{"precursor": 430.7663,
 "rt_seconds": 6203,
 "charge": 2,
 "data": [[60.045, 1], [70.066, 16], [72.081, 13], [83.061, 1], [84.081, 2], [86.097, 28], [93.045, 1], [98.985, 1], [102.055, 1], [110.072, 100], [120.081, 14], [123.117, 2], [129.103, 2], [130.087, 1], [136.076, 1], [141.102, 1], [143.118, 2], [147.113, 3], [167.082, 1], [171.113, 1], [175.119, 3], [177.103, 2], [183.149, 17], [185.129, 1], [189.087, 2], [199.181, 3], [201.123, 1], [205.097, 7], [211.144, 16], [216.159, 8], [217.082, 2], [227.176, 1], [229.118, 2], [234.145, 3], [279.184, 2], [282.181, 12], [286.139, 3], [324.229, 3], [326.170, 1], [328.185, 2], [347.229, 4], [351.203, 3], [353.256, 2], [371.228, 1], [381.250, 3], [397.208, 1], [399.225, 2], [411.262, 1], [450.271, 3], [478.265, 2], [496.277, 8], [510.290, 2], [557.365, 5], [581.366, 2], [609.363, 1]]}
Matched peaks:
147.113 y1
234.145 y2
347.229 y3
557.365 y5
279.184 y5++
205.097 b2
129.103 y1-H2O
130.087 y1-NH3
177.103 a2
324.229 PII internal
411.262 PIIS internal
60.045 imm. S
70.066 imm. P
72.081 imm. V
84.081 imm. K-NH3
86.097 imm. L/I
120.081 imm. F
Hits:
1. FGVPIISK: very likely
2. FGVPILSK: long shot
These differ only by I and L, which have the same mass.
Molecular formula: C42H69N9O10
Precursor mass error: +1.5 ppm
Cleavages seen: 5 of 7
Neutral mass: 859.518 Da

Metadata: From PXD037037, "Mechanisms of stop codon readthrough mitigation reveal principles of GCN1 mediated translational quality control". Organisms in this study: Caenorhabditis elegans and Homo sapiens. The proteins were cleaved with trypsin. Mass spectrometer: Q Exactive HF. Fragmentation method: HCD.